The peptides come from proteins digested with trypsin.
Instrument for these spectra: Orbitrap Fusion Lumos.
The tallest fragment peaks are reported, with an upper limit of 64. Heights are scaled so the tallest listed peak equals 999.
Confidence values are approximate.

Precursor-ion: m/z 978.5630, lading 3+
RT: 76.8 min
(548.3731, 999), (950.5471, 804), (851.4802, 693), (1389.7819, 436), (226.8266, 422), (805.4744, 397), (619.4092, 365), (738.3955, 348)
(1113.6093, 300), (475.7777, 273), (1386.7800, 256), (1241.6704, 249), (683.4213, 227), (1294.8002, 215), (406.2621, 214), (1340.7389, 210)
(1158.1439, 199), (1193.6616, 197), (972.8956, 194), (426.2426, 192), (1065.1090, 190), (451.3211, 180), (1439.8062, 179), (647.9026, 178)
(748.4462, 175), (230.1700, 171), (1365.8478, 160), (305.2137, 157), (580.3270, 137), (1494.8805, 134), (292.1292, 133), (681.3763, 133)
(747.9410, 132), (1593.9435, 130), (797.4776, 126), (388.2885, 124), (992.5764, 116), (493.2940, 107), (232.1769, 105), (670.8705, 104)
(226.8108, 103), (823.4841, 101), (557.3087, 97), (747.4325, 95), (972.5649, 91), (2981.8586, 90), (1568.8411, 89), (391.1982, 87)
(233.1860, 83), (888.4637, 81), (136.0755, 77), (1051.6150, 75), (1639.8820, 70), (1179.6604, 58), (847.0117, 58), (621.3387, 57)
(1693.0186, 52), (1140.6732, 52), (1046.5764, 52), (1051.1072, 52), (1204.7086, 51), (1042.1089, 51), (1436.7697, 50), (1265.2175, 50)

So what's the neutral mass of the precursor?
Computed: 2932.667 Da. Method: (m/z − 1.00728) × 3.

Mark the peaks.
136.0755 (imm(Y)) | 292.1292 (int. YQ) | 305.2137 (cleaved tag) | 391.1982 (int. VYQ) | 406.2621 (b1) | 451.3211 (y1) | 493.2940 (b2) | 548.3731 (y2) | 580.3270 (b3) | 619.4092 (y3) | 647.9026 (y7 2+) | 681.3763 (b4) | 683.4213 (y8 2+) | 738.3955 (b5) | 747.9410 (y9 2+) | 748.4462 (y4) | 797.4776 (y10 2+) | 805.4744 (y5) | 823.4841 (a6) | 847.0117 (y11 2+) | 851.4802 (b6) | 950.5471 (b7) | 972.5649 (precursor-H2O 3+) | 972.8956 (precursor-NH3 3+) | 992.5764 (y13 2+) | 1042.1089 (y14 2+) | 1065.1090 (b15 2+) | 1113.6093 (b8) | 1158.1439 (b17 2+) | 1193.6616 (b18 2+) | 1241.6704 (b9) | 1294.8002 (y7) | 1340.7389 (b10) | 1365.8478 (y8) | 1439.8062 (b11) | 1494.8805 (y9) | 1568.8411 (b12) | 1593.9435 (y10) | 1639.8820 (b13) | 1693.0186 (y11)

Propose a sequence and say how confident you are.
{"[TMTpro]-TSSTGLVYQVVEAGK[TMTpro]GEAPK[TMTpro]": "very high"}

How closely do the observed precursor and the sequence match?
The computed m/z is 978.5637; the error is therefore -0.7 ppm.

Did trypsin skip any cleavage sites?
The count is 1, after K15.

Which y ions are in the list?
y1, y2, y3, y4, y5, y7, y8, y9, y10, y11, y13 and y14.